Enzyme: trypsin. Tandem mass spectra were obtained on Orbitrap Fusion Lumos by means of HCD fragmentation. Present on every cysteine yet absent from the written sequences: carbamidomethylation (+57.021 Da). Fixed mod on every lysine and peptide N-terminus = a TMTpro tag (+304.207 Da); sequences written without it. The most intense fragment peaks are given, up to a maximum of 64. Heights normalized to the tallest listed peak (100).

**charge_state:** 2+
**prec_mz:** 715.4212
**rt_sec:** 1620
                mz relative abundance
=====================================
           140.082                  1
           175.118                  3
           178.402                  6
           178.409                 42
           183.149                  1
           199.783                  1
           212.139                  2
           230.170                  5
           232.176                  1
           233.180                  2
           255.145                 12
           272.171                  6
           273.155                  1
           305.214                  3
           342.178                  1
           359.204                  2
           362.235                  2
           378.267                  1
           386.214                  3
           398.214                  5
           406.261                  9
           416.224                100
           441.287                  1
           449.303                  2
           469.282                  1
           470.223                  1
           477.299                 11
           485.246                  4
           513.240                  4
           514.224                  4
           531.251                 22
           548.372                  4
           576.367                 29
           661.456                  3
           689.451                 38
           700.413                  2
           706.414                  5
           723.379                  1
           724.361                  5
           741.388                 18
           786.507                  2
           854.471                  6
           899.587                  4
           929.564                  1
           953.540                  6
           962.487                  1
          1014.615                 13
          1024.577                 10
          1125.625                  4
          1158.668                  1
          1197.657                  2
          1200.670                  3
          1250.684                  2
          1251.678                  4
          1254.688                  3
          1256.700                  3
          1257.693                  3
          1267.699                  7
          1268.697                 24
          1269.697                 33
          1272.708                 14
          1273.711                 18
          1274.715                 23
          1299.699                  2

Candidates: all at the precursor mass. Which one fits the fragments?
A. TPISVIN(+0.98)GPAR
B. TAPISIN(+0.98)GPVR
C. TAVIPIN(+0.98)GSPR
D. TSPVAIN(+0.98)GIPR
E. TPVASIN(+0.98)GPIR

The answer is C.

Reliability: very high, 99%
Peak annotations:
mz,ion
175.118,y1
255.145,y2-NH3
272.171,y2
305.214,cleaved tag
342.178,y3-NH3
359.204,y3
378.267,a1
398.214,y4-H2O
406.261,b1
416.224,y4
449.303,a2
470.223,internal PIN(+0.98)GS
477.299,b2
513.240,y5-H2O
514.224,y5-NH3
531.251,y5
548.372,a3
576.367,b3
661.456,a4
689.451,b4
706.414,parent-H2O 2+
723.379,y7-H2O
724.361,y7-NH3
741.388,y7
786.507,b5
854.471,y8
899.587,b6
953.540,y9
1014.615,b7
1024.577,y10
1158.668,b9